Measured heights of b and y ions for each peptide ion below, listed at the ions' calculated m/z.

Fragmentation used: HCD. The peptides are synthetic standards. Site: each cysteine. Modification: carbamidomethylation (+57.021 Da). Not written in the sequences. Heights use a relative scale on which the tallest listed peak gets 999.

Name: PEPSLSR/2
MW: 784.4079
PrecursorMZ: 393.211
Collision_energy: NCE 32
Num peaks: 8
175.119 170 y1
227.103 190 b2
262.151 40 y2
280.164 150 y5 2+
375.235 80 y3
462.267 190 y4
559.320 999 y5
688.362 90 y6

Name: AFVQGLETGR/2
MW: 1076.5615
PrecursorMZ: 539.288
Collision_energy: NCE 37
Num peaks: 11
175.119 90 y1
219.113 779 b2
232.140 70 y2
318.181 70 b3
333.188 260 y3
380.701 10 y7 2+
462.231 180 y4
575.315 120 y5
632.336 999 y6
760.395 569 y7
859.463 350 y8

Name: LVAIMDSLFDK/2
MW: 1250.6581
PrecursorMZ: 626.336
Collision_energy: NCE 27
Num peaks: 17
147.113 20 y1
213.160 649 b2
262.140 40 y2
284.197 420 b3
397.281 60 b4
409.208 70 y3
428.199 10 y7 2+
484.742 20 y8 2+
520.260 10 y9 2+
522.292 20 y4
569.794 10 y10 2+
609.324 90 y5
724.351 160 y6
855.392 480 y7
968.476 240 y8
1039.513 999 y9
1138.581 50 y10

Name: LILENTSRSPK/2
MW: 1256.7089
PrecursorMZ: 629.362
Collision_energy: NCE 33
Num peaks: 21
147.113 40 y1
227.175 829 b2
244.166 170 y2
331.198 80 y3
340.259 130 b3
395.214 70 y7 2+
459.736 130 y8 2+
469.302 40 b4
487.299 30 y4
516.278 999 y9 2+
556.309 10 b10 2+
572.820 290 y10 2+
574.331 130 y5
675.378 150 y6
771.425 40 b7
789.421 460 y7
918.464 519 y8
927.526 60 b8
1014.558 210 b9
1031.548 829 y9
1144.632 30 y10

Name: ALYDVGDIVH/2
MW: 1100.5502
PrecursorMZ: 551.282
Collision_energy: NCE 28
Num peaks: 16
156.077 330 y1
185.128 539 b2
255.145 230 y2
320.177 20 y6 2+
348.192 60 b3
368.229 80 y3
459.222 140 y8 2+
463.219 150 b4
483.256 60 y4
515.764 30 y9 2+
540.278 709 y5
562.287 30 b5
639.346 569 y6
754.373 769 y7
917.436 999 y8
1030.520 10 y9